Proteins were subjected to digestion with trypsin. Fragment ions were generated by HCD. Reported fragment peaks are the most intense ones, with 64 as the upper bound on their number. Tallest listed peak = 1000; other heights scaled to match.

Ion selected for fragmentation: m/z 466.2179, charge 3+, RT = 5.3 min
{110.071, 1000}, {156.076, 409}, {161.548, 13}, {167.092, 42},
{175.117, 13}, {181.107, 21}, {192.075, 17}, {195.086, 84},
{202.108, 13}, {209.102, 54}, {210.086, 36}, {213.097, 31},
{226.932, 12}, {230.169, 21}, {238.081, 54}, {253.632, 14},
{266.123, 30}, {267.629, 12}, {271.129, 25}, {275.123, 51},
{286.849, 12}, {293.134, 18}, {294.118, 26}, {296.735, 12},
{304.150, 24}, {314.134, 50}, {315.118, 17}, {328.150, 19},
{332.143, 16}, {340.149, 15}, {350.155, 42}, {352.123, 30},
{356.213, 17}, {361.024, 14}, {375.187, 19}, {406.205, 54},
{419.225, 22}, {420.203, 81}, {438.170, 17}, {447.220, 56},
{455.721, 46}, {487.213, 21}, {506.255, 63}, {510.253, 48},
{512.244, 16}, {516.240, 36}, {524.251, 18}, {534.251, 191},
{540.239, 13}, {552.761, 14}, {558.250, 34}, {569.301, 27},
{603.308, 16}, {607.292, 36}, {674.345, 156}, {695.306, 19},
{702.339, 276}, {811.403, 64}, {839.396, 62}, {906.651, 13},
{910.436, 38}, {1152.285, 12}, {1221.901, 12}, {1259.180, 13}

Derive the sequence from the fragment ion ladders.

The neutral mass calculated from the precursor m/z 466.2179 and charge 3+ is 1395.632 Da.

y-ion ladder, read starting at the C-terminus, from H2O plus a proton (19.018):
y1 156.076: +137.058 = H
y2 293.134: +137.058 = H
y3 350.155: +57.021 = G
y4 487.213: +137.058 = H
y5 558.250: +71.037 = A
y6 695.306: +137.056 = H
Intact peptide (MH+) less the final y ion: 701.33 = a gap that this step does not resolve

b series read N-terminus first; origin at a proton (1.007):
b2 447.220: +446.213 = tentatively C(+57.02) + G, after taking off the terminal +229.16, order unknown
b3 534.251: +87.031 = S
b5 702.339: +168.088 = tentatively A + P, order unknown
b6 839.396: +137.057 = H
b7 910.436: +71.040 = A

What the steps support is <446.213>S<168.088>HAHGHH; they leave the rest open.

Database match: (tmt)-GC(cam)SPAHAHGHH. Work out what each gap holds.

446.213 = (tmt)-GC(cam) (calculated 446.215)
168.088 = PA (calculated 168.090)
Total: 1395.642 Da calculated, 1395.632 Da from the precursor.

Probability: 0.99
Fragment matches: immonium H (110.071), y1+ (156.076), int. HG-CO (167.092), int. AH-CO (181.107), int. HG (195.086), int. AH (209.102), intact tag (230.169), int. AHG (266.123), y2-H2O+ (275.123), y2+ (293.134), y3-H2O+ (332.143), y3+ (350.155), a2+ (419.225), b6++ (420.203), b2+ (447.220), b7++ (455.721), y4+ (487.213), a3+ (506.255), b3-H2O+ (516.240), b8++ (524.251), b3+ (534.251), b9++ (552.761), y5+ (558.250), a5+ (674.345), y6+ (695.306), b5+ (702.339), a6+ (811.403), b6+ (839.396), b7+ (910.436)